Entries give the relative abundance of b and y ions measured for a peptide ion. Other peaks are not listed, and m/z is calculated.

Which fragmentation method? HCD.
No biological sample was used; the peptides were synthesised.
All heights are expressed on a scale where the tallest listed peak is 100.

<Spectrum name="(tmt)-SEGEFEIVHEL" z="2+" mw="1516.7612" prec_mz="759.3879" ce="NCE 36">
<mass_to_charge>908.420 1021.504 398.203 1120.572 632.309 779.377 629.319 446.245 693.841 317.202 497.272 503.266 261.145</mass_to_charge>
<abundance>100 60 41 39 28 23 9 7 5 4 4 3 2</abundance>
<ann>"b(6)" "b(7)" "y(3)" "b(8)" "b(4)" "b(5)" "b(9)²⁺" "b(2)" "b(10)²⁺" "b(1)" "y(4)" "b(3)" "y(2)"</ann>
</Spectrum>

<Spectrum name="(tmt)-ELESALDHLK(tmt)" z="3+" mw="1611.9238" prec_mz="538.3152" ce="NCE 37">
<mass_to_charge>489.360 376.276 987.520 759.409 313.713 688.371 626.419 601.339 562.793 741.446 872.493 472.297 359.213 371.226 619.335 427.768 506.803 854.530 627.866 1012.599 463.287 571.324 925.567 1124.578</mass_to_charge>
<abundance>100 99 82 55 49 36 28 27 22 22 15 13 12 12 5 4 4 4 3 2 1 1 1 1</abundance>
<ann>"y(2)" "y(1)" "b(7)" "b(5)" "y(3)²⁺" "b(4)" "y(3)" "b(3)" "b(8)²⁺" "y(4)" "b(6)" "b(2)" "b(1)" "y(4)²⁺" "b(9)²⁺" "y(5)²⁺" "y(7)²⁺" "y(5)" "y(9)²⁺" "y(7)" "y(6)²⁺" "y(8)²⁺" "y(6)" "b(8)"</ann>
</Spectrum>

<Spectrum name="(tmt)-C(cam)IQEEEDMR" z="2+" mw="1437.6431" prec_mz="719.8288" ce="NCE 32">
<mass_to_charge>306.159 1133.498 175.119 390.201 503.285 889.429 760.386 631.344 1018.471 1049.457 421.186 550.229 679.272 936.373 1264.539 808.314</mass_to_charge>
<abundance>100 67 20 16 12 12 11 10 10 9 8 7 7 6 6 4</abundance>
<ann>"y(2)" "b(7)" "y(1)" "b(1)" "b(2)" "b(5)" "b(4)" "b(3)" "b(6)" "y(8)" "y(3)" "y(4)" "y(5)" "y(7)" "b(8)" "y(6)"</ann>
</Spectrum>

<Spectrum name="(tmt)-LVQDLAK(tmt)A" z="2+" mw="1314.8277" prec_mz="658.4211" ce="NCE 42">
<mass_to_charge>343.254 685.408 631.434 442.323 447.313 518.350 798.492 746.461 973.588 570.381 869.529 874.520 613.897</mass_to_charge>
<abundance>100 77 49 46 38 33 26 24 24 23 21 21 13</abundance>
<ann>"b(1)" "b(4)" "y(4)" "b(2)" "y(2)" "y(3)" "b(5)" "y(5)" "y(7)" "b(3)" "b(6)" "y(6)" "b(7)²⁺"</ann>
</Spectrum>

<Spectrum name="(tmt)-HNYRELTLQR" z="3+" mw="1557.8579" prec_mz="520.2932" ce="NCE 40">
<mass_to_charge>175.119 572.309 481.272 517.309 367.229 630.393 759.436 692.880 400.722 465.243 416.262 596.825 628.851 644.335 303.178 521.785 241.140</mass_to_charge>
<abundance>100 23 22 21 20 17 15 14 13 12 11 9 9 9 7 7 6</abundance>
<ann>"y(1)" "b(7)²⁺" "b(2)" "y(4)" "b(1)" "y(5)" "y(6)" "b(9)²⁺" "b(4)²⁺" "b(5)²⁺" "y(3)" "y(9)²⁺" "b(8)²⁺" "b(3)" "y(2)" "b(6)²⁺" "b(2)²⁺"</ann>
</Spectrum>

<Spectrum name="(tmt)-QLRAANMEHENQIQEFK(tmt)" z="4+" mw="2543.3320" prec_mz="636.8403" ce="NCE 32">
<mass_to_charge>572.311 508.591 640.840 523.344 780.445 376.276 652.387 762.383 470.577 427.563 551.277 705.362 1143.614 826.412 442.269 507.789 893.529 120.081 358.229 262.176 314.211 471.313 632.840 1014.572 349.729</mass_to_charge>
<abundance>100 53 43 41 41 39 34 30 25 24 24 24 18 14 11 11 11 8 6 2 2 2 2 2 1</abundance>
<ann>"b(8)²⁺" "b(11)³⁺" "b(9)²⁺" "y(2)" "y(4)" "y(1)" "y(3)" "b(11)²⁺" "b(10)³⁺" "b(9)³⁺" "b(12)³⁺" "b(10)²⁺" "b(8)" "b(12)²⁺" "b(6)²⁺" "b(7)²⁺" "y(5)" "imm. F" "b(1)" "y(2)²⁺" "b(3)²⁺" "b(2)" "y(8)²⁺" "b(7)" "b(4)²⁺"</ann>
</Spectrum>

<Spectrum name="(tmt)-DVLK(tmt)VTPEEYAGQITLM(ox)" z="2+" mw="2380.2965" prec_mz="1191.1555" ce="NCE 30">
<mass_to_charge>945.025 1001.567 1052.091 852.485 1114.724 166.053 880.995 816.966 279.137 1013.676 1108.633 380.185 735.434 914.608 493.269 345.197 670.913 1469.862 1703.962 444.266 557.350 1632.925 678.349 1267.588 1340.819 1889.042 749.386 1760.984 621.328 912.450</mass_to_charge>
<abundance>100 62 43 25 24 22 18 17 16 16 14 13 12 10 7 6 6 5 5 4 4 4 3 3 3 3 2 2 1 1</abundance>
<ann>"b(13)²⁺" "b(14)²⁺" "b(15)²⁺" "b(11)²⁺" "b(6)" "y(1)" "b(12)²⁺" "b(10)²⁺" "y(2)" "b(5)" "b(16)²⁺" "y(3)" "b(9)²⁺" "b(4)" "y(4)" "b(1)" "b(8)²⁺" "b(9)" "b(11)" "b(2)" "b(3)" "b(10)" "y(6)" "y(11)" "b(8)" "b(13)" "y(7)" "b(12)" "y(5)" "y(8)"</ann>
</Spectrum>

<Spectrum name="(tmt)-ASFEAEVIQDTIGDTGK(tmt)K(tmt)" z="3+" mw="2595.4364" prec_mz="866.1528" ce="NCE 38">
<mass_to_charge>446.305 864.430 963.498 639.395 664.350 1063.651 301.207 735.387 376.276 532.329 891.603 1076.583 388.239 535.308 588.871 760.938 790.555 817.480 503.818 696.909 1176.735 395.781 1319.668 1006.630 1277.783 1392.810 967.054 1204.641 367.270 1031.575 1520.868 931.535 1111.091 1148.625 1420.716 1705.848</mass_to_charge>
<abundance>100 94 63 50 43 40 28 28 27 25 25 24 21 15 14 13 12 12 11 9 9 8 8 7 7 6 5 5 3 3 3 2 2 2 2 1</abundance>
<ann>"y(4)²⁺" "b(6)" "b(7)" "y(8)²⁺" "b(4)" "y(6)" "b(1)" "b(5)" "y(1)" "y(6)²⁺" "y(4)" "b(8)" "b(2)" "b(3)" "y(7)²⁺" "y(10)²⁺" "y(3)" "y(11)²⁺" "y(5)²⁺" "y(9)²⁺" "y(7)" "y(3)²⁺" "b(10)" "y(5)" "y(8)" "y(9)" "y(14)²⁺" "b(9)" "y(2)²⁺" "y(15)²⁺" "y(10)" "y(13)²⁺" "b(17)²⁺" "y(17)²⁺" "b(11)" "b(14)"</ann>
</Spectrum>

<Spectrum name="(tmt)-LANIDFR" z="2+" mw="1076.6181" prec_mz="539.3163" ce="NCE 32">
<mass_to_charge>322.187 756.445 528.334 175.119 343.254 414.291 641.418 735.378 903.514</mass_to_charge>
<abundance>100 80 8 7 6 4 4 4 2</abundance>
<ann>"y(2)" "b(5)" "b(3)" "y(1)" "b(1)" "b(2)" "b(4)" "y(6)" "b(6)"</ann>
</Spectrum>

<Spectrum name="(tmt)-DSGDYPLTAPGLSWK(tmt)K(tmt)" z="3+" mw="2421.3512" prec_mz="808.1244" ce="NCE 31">
<mass_to_charge>637.405 767.341 604.278 1273.803 910.048 376.276 1149.562 828.516 672.924 1006.645 345.197 723.448 977.478 1078.525 503.826 1344.840 1039.588 733.534 919.613 1024.049 489.251 1176.750 432.229 460.310 560.368 1445.888 367.270 588.879 1303.637 1416.721</mass_to_charge>
<abundance>100 75 73 61 43 35 30 29 25 19 18 16 16 13 11 11 10 9 9 9 7 7 5 5 5 5 4 4 3 3</abundance>
<ann>"y(7)²⁺" "b(5)" "b(4)" "y(7)" "y(12)²⁺" "y(1)" "b(9)" "y(11)²⁺" "y(8)²⁺" "y(4)" "b(1)" "y(9)²⁺" "b(7)" "b(8)" "y(4)²⁺" "y(8)" "y(15)²⁺" "y(2)" "y(3)" "b(15)²⁺" "b(3)" "y(6)" "b(2)" "y(3)²⁺" "y(5)²⁺" "y(9)" "y(2)²⁺" "y(6)²⁺" "b(11)" "b(12)"</ann>
</Spectrum>